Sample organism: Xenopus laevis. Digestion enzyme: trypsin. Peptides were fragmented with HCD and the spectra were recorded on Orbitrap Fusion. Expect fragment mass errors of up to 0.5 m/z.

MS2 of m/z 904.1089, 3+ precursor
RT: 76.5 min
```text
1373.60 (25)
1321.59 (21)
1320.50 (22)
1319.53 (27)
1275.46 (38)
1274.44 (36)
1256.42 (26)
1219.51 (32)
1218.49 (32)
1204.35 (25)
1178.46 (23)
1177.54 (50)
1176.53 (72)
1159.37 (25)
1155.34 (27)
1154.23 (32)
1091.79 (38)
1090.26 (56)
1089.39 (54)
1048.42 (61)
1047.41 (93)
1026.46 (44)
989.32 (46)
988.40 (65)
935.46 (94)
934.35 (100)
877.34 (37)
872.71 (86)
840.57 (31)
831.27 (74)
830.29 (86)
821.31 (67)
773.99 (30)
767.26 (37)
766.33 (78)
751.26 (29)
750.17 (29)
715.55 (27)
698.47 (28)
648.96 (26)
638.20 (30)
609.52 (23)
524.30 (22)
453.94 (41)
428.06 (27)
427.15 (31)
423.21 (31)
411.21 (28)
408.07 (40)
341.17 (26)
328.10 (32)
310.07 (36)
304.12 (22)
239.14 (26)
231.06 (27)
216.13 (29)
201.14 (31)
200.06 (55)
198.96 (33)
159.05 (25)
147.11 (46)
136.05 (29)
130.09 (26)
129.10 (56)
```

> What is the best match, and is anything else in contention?
  AQQVWHAIIESQTETGTPYM[+15.9949]LYK, 0.99

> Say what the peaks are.
934.35 b8
1047.41 b9
830.29 y6
1176.53 b10
821.31 b7
988.40 y8
1048.42 b9+i
129.10 y1-H2O
200.06 b2
1089.39 y9
1177.54 b10+i
147.11 y1
989.32 y8+i
310.07 y2
1218.49 y10
328.10 b3
427.15 b4
423.21 y3
136.05 imm(Y)
750.17 b6
411.21 b7²⁺
1319.53 y11
1256.42 y21²⁺
159.05 imm(W)
1373.60 b12-H2O
1320.50 y11+i
524.30 b9²⁺

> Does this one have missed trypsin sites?
Missed cleavages: none.

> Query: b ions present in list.
b2, b3, b4, b6, b7, b8, b9 and b10.

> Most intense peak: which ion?
The ion at m/z 934.35 is b8, corresponding to the first 8 residues (AQQVWHAI), charge 1+.

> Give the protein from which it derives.
Ribonucleoside-diphosphate reductase (rrm1.L, Q6GM88), residues 386 to 408; number of other genes with the same peptide: 2.